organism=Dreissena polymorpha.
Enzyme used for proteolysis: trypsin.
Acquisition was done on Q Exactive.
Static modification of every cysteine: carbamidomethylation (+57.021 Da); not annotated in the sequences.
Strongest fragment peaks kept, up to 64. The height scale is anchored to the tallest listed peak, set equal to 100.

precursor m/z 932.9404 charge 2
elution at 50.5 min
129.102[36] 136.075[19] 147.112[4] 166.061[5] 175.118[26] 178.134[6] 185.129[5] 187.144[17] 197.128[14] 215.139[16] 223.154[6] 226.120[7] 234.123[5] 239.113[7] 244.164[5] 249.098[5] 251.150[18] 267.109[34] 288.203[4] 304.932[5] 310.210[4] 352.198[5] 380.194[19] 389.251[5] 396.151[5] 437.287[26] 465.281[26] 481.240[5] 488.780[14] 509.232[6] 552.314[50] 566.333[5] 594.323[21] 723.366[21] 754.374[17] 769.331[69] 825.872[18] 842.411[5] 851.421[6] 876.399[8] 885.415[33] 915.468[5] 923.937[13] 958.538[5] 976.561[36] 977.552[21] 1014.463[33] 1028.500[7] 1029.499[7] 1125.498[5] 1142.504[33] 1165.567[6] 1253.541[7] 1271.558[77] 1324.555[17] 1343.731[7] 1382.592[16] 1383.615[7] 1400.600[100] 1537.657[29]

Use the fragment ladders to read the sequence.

The precursor, m/z 932.9404 with charge state 2+, has neutral mass 1863.866 Da.

y ions, from the C-terminus, starting at water plus a proton (19.018):
y1 175.118: +156.100 = R
y2 288.203: +113.085 = L/I
y3 389.251: +101.048 = T
y4 552.314: +163.063 = Y
y6 754.374: +202.060 = a gap, perhaps A + M, or D + S
y7 885.415: +131.041 = M
y8 1014.463: +129.048 = E
y9 1142.504: +128.041 = Q
y10 1271.558: +129.054 = E
y11 1400.600: +129.042 = E
y12 1537.657: +137.057 = H
Whole peptide (MH+) minus the last y ion: 327.22 = a gap (residues unknown)

b fragments, read from the N-terminus, starting with one proton (1.007):
b2 215.139: +214.132 = a gap, perhaps L/I + T
b4 465.281: +250.142 = a gap, perhaps H + L/I
b5 594.323: +129.042 = E
b6 723.366: +129.043 = E
b7 851.421: +128.055 = Q

Joining the ladders at b 215.139 and y 1537.657: 113.08 = L/I

So far the sequence reads <gap 214.132>LHEEQEM<gap 202.060>YTLR, with masses in place of the unread parts. Each L may be isoleucine.

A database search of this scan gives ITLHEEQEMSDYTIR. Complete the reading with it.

- IT: calculated 214.132, observed 214.132
- SD: calculated 202.059, observed 202.060
Whole peptide: calculated 1863.867 Da, measured 1863.866.

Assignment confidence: very high, 99%
Fragment assignments: y11 at 1400.600; y10 at 1271.558; y12 2+ at 769.331; y4 at 552.314; int. HE at 267.109; y9 at 1142.504; y8 at 1014.463; y7 at 885.415; y12 at 1537.657; a4 at 437.287; b4 at 465.281; y1 at 175.118; b5 at 594.323; b6 at 723.366; immonium Y at 136.075; int. LHE at 380.194; int. LH at 251.150; y13 2+ at 825.872; y6 at 754.374; a2 at 187.144; b2 at 215.139; y11-H2O at 1382.592; b2-H2O at 197.128; p-H2O 2+ at 923.937; y14 2+ at 876.399; int. HE-CO at 239.113; y10-H2O at 1253.541; b7 at 851.421; int. LHEE at 509.232; int. LH-CO at 223.154; int. TLH at 352.198; int. HE-H2O at 249.098; a5 at 566.333; int. HEE at 396.151; y9-NH3 at 1125.498; y3 at 389.251; int. TLHE at 481.240; y2 at 288.203; b3-H2O at 310.210